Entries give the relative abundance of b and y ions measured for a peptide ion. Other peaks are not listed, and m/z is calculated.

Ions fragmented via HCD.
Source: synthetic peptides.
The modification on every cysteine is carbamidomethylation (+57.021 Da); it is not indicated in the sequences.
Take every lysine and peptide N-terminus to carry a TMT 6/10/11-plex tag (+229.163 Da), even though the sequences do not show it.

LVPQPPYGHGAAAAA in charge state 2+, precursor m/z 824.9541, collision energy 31
343.254	33	b1
442.323	72	b2
539.375	2	b3
568.284	8	y7
609.845	34	b9++
625.305	4	y8
638.356	64	b10++
667.434	57	b4
673.875	85	b11++
709.393	100	b12++
744.912	96	b13++
764.487	4	b5
780.430	54	b14++
885.421	3	y10
982.474	39	y11
1024.603	10	b7
1081.624	15	b8
1207.585	19	y13
1218.683	4	b9
1306.654	3	y14

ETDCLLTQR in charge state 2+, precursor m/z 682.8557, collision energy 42
175.119	100	y1
303.178	14	y2
359.213	40	b1
404.225	12	y3
460.260	14	b2
517.309	10	y4
575.287	93	b3
630.393	5	y5
735.318	88	b4
790.424	54	y6
848.402	48	b5
905.451	7	y7
961.486	10	b6
1006.499	12	y8
1190.592	6	b8

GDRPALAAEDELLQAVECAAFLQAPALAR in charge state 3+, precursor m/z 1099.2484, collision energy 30
175.119	5	y1
246.156	5	y2
359.240	2	y3
402.219	8	b2
430.277	1	y4
527.330	36	y5
555.809	4	b9++
558.320	3	b3
598.367	28	y6
613.322	27	b10++
677.844	29	b11++
726.426	33	y7
734.386	52	b12++
790.928	54	b13++
839.494	33	b6
854.957	91	b14++
858.448	1	y16++
890.476	100	b15++
910.531	2	b7
940.010	48	b16++
981.568	1	b8
986.578	38	y9
1004.531	47	b17++
1057.615	38	y10
1084.546	23	b18++
1093.567	16	y20++
1110.610	3	b9
1120.065	30	b19++
1128.652	23	y11
1155.583	45	b20++
1225.637	7	b10
1229.126	25	y23++
1285.668	15	y24++
1288.683	33	y12
1349.689	14	b23++
1354.680	5	b11
1385.208	10	b24++
1417.726	42	y13
1447.763	2	y27++
1467.764	7	b12
1516.794	20	y14
1525.795	1	b27++
1561.313	1	b28++
1580.848	10	b13
1587.831	16	y15
1708.907	4	b14
1715.890	8	y16
1779.944	3	b15
1828.974	2	y17
1879.012	2	b16

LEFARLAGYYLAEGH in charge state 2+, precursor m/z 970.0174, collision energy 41
156.077	100	y1
213.098	57	y2
342.141	10	y3
343.254	14	b1
413.178	11	y4
472.297	22	b2
526.262	3	y5
544.327	4	b8++
619.365	12	b3
625.858	10	b9++
690.402	10	b4
707.390	20	b10++
763.932	9	b11++
799.451	4	b12++
846.503	5	b5
863.972	2	b13++
1087.646	2	b8
1250.709	4	b9
1413.773	4	b10
1726.937	1	b13
1783.958	1	b14

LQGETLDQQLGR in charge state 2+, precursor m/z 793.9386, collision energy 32
175.119	15	y1
232.140	6	y2
343.254	42	b1
345.224	5	y3
471.313	24	b2
473.283	3	y4
528.334	6	b3
601.342	100	y5
657.377	20	b4
716.369	7	y6
758.425	18	b5
829.453	5	y7
871.509	17	b6
930.500	14	y8
986.536	84	b7
1059.543	5	y9
1114.594	14	b8
1116.564	26	y10
1242.653	13	b9
1244.623	31	y11
1355.737	4	b10
1412.758	9	b11